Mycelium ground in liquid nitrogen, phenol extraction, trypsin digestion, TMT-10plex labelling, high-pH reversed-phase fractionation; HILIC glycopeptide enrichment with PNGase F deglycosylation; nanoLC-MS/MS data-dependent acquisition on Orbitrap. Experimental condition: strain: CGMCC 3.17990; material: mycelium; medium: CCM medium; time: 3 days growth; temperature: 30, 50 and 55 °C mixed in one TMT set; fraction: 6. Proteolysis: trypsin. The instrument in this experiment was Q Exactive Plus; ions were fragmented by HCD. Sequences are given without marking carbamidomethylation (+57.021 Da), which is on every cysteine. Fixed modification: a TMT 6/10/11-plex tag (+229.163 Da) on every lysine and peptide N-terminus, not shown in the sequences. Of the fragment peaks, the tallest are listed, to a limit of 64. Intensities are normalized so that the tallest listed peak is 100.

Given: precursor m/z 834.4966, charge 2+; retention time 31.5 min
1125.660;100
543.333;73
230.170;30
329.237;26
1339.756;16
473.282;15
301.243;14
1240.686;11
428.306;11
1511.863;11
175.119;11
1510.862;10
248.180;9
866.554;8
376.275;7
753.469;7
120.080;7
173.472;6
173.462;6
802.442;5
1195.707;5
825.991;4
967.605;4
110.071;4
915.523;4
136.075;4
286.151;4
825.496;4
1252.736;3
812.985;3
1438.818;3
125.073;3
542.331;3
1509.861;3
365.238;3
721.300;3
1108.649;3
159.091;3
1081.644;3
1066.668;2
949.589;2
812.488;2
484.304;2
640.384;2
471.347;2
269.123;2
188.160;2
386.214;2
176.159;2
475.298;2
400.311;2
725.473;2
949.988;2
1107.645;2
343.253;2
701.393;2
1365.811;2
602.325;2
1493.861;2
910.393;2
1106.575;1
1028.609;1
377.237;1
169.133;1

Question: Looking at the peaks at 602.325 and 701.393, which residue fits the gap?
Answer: The gap comes to 99.068. The residue that fits is valine (V), residue mass 99.068.

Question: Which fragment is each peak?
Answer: 175.119 (y1+ +R) | 473.282 (y4+ +GLQ) | 602.325 (y5+ +E) | 701.393 (y6+ +V) | 802.442 (y7+ +T) | 915.523 (y8+ +L) | 1028.609 (y9+ +L) | 1125.660 (y10+ +P) | 1240.686 (y11+ +D) | 1339.756 (y12+ +V) | 329.237 (b1+ +V) | 428.306 (b2+ +V) | 543.333 (b3+ +D) | 640.384 (b4+ +P) | 753.469 (b5+ +L) | 866.554 (b6+ +L) | 967.605 (b7+ +T) | 1066.668 (b8+ +V) | 1195.707 (b9+ +E) | 1252.736 (b10+ +G) | 1365.811 (b11+ +L) | 1493.861 (b12+ +Q) | 286.151 (y2-NH3+) | 1107.645 (y10-H2O+) | 949.589 (b7-H2O+) | 301.243 (a1+) | 400.311 (a2+) | 725.473 (a5+) | 825.496 (precursor-H2O++) | 825.991 (precursor-NH3++) | 230.170 (cleaved tag)

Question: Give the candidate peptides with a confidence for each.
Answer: VVDPLLTVEGLQR
Conf.: 99%
Other possibilities: none in contention